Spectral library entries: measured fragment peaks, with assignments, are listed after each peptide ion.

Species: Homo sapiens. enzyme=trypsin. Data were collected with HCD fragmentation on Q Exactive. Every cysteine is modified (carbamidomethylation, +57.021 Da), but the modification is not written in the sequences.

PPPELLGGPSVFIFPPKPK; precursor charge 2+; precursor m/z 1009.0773
159.113:40 167.118:72 [a2] 173.129:35 195.113:89 [b2]
199.108:43 [int. PE-CO] 201.123:45 226.156:148 [y2-H2O] 227.103:100 [int. PE]
233.165:72 244.166:215 [y2] 256.130:29 323.208:663 [int. PPK]
324.156:79 [int. PPE] 340.187:108 [int. PEL] 409.246:26 421.210:81 [b4]
437.241:99 [int. PPEL] 469.312:43 [y4] 470.277:26 [int. FPPK] 506.297:28 [a5]
534.293:133 [b5] 550.322:131 [int. PPELL] 566.366:805 [y5] 596.330:36
619.380:31 [a6] 647.375:120 [b6] 664.363:27 704.395:30 [b7]
713.430:135 [y6] 714.444:32 746.056:29 761.420:38 [b8]
809.394:28 818.426:29 873.448:34 912.024:175 [y17(2+)]
952.044:29 [y18-NH3(2+)] 960.555:999 [y18(2+)] 960.750:43 973.596:87 [y8]
997.992:35 1000.058:30 [p-H2O(2+)] 1000.576:37 [p-NH3(2+)] 1016.558:33
1020.521:30 1044.568:125 [b11] 1190.095:40 1191.642:118 [b12]
1207.654:33 1256.734:131 [y11] 1257.715:102 1304.718:125 [b13]
1305.701:90 1313.766:100 [y12] 1327.720:38 1354.742:87
1355.727:37 1370.787:311 [y13] 1423.809:36 1451.795:255 [b14]
1483.862:116 [y14] 1484.893:135 1597.967:33 1823.042:244 [y17]
Estimated confidence: high, 99%